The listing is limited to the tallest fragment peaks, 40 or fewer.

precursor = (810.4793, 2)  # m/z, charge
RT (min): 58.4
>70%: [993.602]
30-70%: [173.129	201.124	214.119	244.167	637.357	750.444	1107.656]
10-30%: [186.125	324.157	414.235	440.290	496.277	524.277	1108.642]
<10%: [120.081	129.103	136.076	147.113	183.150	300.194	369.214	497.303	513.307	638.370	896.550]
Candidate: SLVNVNPPESIILPK, 99%
Modifications: none | Formula: C74H126N18O22 | Monoisotopic mass: 1618.9294 Da | Precursor mass error: +9.0 ppm | Bonds covered: 8 of 14 | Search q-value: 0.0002 | Protein's organism: Dictyostelium discoideum
Labelled peaks: 147.113 = y1+ +K; 244.167 = y2+ +P; 896.550 = y8+; 993.602 = y9+ +P; 497.303 = y9++; 1107.656 = y10+ +N; 201.124 = b2+ +SL; 300.194 = b3+ +V; 414.235 = b4+ +N; 513.307 = b5+ +V; 129.103 = y1-H2O+; 496.277 = b5-NH3+; 173.129 = a2+; 186.125 = VN-CO internal; 214.119 = VN internal; 324.157 = PPE internal; 524.277 = PPESI internal; 637.357 = PPESII internal

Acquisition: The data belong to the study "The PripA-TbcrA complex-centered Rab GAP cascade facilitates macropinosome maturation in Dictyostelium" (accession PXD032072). Organism: Dictyostelium discoideum. The sample was digested using trypsin. Precursors were fragmented using HCD; instrument: Q Exactive.